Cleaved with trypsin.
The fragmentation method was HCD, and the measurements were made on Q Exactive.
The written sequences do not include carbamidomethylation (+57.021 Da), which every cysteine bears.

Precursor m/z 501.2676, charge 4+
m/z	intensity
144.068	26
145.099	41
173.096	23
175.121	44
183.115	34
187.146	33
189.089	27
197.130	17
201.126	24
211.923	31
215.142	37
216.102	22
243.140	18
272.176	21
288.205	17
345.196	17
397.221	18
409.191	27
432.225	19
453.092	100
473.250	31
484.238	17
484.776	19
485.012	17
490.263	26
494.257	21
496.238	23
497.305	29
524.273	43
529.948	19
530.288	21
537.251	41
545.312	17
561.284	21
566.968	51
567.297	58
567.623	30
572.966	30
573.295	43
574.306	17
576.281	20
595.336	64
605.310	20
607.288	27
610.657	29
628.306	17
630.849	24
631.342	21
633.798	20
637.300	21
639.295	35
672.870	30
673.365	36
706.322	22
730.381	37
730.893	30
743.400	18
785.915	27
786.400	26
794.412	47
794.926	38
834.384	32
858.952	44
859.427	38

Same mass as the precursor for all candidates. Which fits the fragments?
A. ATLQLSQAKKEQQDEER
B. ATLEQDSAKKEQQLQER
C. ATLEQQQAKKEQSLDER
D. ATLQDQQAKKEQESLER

Option: B; peptide: ATLEQDSAKKEQQLQER. Matched b and y ions per candidate: 4 for A, 13 for B, 7 for C and 5 for D.

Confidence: confident
Interpreted peaks: 567.297 [b15+++ iso1] | 566.968 [b15+++] | 794.412 [y13++] | 858.952 [y14++] | 175.121 [y1] | 524.273 [b14+++] | 145.099 [a2] | 730.381 [y12++] | 673.365 [y5] | 672.870 [y11++] | 572.966 [y14+++] | 610.657 [y15+++] | 785.915 [b14++] | 173.096 [b2] | 529.948 [y13+++] | 432.225 [y3] | 545.312 [y4]